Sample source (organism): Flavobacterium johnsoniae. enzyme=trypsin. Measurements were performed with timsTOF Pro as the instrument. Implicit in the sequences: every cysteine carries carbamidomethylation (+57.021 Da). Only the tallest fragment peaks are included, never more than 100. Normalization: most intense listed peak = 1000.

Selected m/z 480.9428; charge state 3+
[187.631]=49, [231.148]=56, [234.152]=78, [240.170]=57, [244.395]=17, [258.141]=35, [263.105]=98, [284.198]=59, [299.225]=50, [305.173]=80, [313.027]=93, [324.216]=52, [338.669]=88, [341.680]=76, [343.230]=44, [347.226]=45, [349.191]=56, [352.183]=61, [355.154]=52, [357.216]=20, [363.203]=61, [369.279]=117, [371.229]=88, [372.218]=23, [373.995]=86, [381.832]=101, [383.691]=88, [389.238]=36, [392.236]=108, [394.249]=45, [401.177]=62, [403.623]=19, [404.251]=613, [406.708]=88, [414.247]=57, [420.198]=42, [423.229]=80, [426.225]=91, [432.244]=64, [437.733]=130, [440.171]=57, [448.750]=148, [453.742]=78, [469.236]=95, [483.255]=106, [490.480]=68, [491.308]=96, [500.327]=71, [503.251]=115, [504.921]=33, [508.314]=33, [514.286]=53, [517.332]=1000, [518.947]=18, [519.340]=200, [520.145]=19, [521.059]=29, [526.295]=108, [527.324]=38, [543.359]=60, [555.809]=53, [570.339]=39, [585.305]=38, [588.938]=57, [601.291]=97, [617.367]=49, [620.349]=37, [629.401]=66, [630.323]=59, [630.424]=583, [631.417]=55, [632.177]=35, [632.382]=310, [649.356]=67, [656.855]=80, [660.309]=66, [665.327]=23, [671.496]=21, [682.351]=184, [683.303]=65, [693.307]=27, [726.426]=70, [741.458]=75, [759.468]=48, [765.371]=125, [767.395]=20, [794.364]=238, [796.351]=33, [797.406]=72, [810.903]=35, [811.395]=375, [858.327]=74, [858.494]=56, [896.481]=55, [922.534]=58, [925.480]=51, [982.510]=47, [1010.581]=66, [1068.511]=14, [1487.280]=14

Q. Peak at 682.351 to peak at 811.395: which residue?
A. Spacing 129.044 -> glutamate (E), residue mass 129.043.

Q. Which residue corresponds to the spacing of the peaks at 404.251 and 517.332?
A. The difference is 113.081, which corresponds to leucine or isoleucine (L/I), residue mass 113.084.

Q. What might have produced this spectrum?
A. KKDFYEILGISK
Estimated confidence: almost certain

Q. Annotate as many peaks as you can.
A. 347.23 is y3, 404.25 is y4, 517.33 is y5, 630.42 is y6, 759.47 is y7, 922.53 is y8, 656.86 is y11++, 372.22 is b3, 682.35 is b5, 341.68 is b5++, 811.40 is b6, 741.46 is y7-H2O, 371.23 is y7-H2O++, 526.30 is y9-H2O++, 240.17 is b2-NH3, 665.33 is b5-NH3, 794.36 is b6-NH3, 453.74 is b7-H2O++, 284.20 is int ILG

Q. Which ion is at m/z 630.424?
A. m/z 630.424 is y6: the last 6 residues (ILGISK), charge 1+.

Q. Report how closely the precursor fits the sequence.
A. Compared with the calculated m/z (480.9414), the error amounts to +2.9 ppm.